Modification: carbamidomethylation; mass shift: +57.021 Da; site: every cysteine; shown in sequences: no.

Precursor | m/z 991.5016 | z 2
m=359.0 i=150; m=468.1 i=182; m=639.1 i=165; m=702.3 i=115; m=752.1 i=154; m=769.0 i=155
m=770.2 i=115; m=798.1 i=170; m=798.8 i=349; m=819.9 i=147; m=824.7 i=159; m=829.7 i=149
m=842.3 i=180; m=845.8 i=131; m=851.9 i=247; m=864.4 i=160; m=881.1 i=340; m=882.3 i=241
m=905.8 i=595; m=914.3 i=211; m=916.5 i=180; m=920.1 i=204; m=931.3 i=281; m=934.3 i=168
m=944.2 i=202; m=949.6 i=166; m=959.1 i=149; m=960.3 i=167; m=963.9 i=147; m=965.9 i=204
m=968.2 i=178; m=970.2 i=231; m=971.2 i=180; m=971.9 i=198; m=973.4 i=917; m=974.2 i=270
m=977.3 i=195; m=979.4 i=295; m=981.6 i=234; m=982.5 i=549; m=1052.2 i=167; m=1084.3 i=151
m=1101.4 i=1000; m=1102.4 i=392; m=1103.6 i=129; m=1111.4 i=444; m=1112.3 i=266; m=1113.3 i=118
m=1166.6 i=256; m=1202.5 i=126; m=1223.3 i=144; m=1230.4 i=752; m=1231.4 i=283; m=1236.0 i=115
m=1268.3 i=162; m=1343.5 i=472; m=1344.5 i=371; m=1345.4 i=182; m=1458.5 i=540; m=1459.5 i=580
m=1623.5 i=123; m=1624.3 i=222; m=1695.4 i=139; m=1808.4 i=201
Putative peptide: GNAGSHDLELGTQTLEALR (99%)
Modifications: none; Chemical formula: C82H136N26O31; Monoisotopic mass: 1980.9865 Da; Mass error: +1.1 ppm; Cleavages seen: 9 of 18; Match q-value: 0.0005; Organism: Ceratopteris richardii; Precursor neutral mass: 1980.989 Da; Residues whose order the peaks leave open: G1-N2, A3-S5, L10-G11, T12-Q13, T14-E16, A17-R19
Marked peaks:
m=359.0 i=150 [y3]; m=468.1 i=182 [?]; m=639.1 i=165 [b7]; m=702.3 i=115 [y6]; m=752.1 i=154 [b8]; m=769.0 i=155 [?]
m=770.2 i=115 [?]; m=798.1 i=170 [?]; m=798.8 i=349 [y14 2+]; m=819.9 i=147 [?]; m=824.7 i=159 [?]; m=829.7 i=149 [?]
m=842.3 i=180 [?]; m=845.8 i=131 [?]; m=851.9 i=247 [?]; m=864.4 i=160 [?]; m=881.1 i=340 [b9]; m=882.3 i=241 [b9 M+1]
m=905.8 i=595 [y17 2+]; m=914.3 i=211 [y8-NH3]; m=916.5 i=180 [?]; m=920.1 i=204 [?]; m=931.3 i=281 [y8]; m=934.3 i=168 [?]
m=944.2 i=202 [?]; m=949.6 i=166 [?]; m=959.1 i=149 [?]; m=960.3 i=167 [?]; m=963.9 i=147 [?]; m=965.9 i=204 [?]
m=968.2 i=178 [?]; m=970.2 i=231 [?]; m=971.2 i=180 [?]; m=971.9 i=198 [?]; m=973.4 i=917 [?]; m=974.2 i=270 [?]
m=977.3 i=195 [b10-NH3]; m=979.4 i=295 [?]; m=981.6 i=234 [?]; m=982.5 i=549 [parent-H2O 2+]; m=1052.2 i=167 [?]; m=1084.3 i=151 [y10-NH3]
m=1101.4 i=1000 [y10]; m=1102.4 i=392 [y10 M+1]; m=1103.6 i=129 [?]; m=1111.4 i=444 [?]; m=1112.3 i=266 [?]; m=1113.3 i=118 [?]
m=1166.6 i=256 [?]; m=1202.5 i=126 [?]; m=1223.3 i=144 [?]; m=1230.4 i=752 [y11]; m=1231.4 i=283 [y11 M+1]; m=1236.0 i=115 [?]
m=1268.3 i=162 [?]; m=1343.5 i=472 [y12]; m=1344.5 i=371 [y12 M+1]; m=1345.4 i=182 [?]; m=1458.5 i=540 [y13]; m=1459.5 i=580 [y13 M+1]
m=1623.5 i=123 [b16]; m=1624.3 i=222 [?]; m=1695.4 i=139 [?]; m=1808.4 i=201 [?]

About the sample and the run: The biological material was derived from Ceratopteris richardii. Native protein complexes of fern (Ceratopteris richardii) frond extract were separated by size exclusion chromatography to profile co-fractionating proteins. Runs are consecutive fractions of a single separation, with no treatment comparison. The sample: run type: fraction series; material: frond extract; extract: native extract, size exclusion chromatography. Digest: trypsin. The instrument in this experiment was Orbitrap Fusion. MS2 resolution: low (0.5 m/z tolerance).